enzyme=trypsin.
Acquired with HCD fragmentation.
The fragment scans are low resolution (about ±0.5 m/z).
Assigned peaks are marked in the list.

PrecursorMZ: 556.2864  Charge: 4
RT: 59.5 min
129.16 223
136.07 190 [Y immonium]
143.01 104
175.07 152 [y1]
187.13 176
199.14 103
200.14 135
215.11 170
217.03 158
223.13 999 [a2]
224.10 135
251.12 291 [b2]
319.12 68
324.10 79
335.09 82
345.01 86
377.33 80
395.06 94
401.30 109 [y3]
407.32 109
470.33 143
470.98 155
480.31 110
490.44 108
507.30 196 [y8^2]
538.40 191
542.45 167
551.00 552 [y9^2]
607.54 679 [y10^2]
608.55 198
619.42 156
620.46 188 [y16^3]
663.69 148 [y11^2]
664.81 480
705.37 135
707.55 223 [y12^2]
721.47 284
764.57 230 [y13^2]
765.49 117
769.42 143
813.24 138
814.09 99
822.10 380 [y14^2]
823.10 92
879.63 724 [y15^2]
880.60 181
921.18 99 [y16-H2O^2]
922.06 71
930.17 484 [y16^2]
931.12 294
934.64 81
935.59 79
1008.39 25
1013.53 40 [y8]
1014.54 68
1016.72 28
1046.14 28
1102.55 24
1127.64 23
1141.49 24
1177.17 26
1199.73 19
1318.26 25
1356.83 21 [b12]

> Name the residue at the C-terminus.
Residue: arginine (R).

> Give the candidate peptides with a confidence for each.
SYITDDNSLLSFHRGDLIR (firm)

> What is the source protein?
Myosin XVB (Myo15b, I7HPW8), residues 2439 to 2457.

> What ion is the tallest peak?
m/z 223.13 is assigned as a2, that is, the first 2 residues (SY), charge 1+, minus CO.

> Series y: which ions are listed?
y1, y3, y8, y9, y10, y11, y12, y13, y14, y15 and y16.

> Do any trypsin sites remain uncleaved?
1 in total, after R14.